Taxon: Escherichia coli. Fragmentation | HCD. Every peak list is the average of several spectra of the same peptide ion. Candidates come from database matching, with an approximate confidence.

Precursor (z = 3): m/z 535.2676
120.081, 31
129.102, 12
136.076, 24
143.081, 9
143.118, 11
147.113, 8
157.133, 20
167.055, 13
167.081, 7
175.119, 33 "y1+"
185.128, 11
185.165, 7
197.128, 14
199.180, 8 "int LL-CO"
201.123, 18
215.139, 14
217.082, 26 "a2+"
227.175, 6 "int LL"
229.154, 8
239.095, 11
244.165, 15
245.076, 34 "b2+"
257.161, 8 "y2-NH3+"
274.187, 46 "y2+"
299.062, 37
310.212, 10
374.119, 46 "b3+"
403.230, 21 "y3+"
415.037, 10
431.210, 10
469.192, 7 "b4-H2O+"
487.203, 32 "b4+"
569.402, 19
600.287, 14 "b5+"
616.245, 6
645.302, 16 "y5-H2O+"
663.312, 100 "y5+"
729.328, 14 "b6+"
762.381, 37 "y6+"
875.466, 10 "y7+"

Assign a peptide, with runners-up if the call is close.
DEELLELVEMEVR
Assignment confidence: confident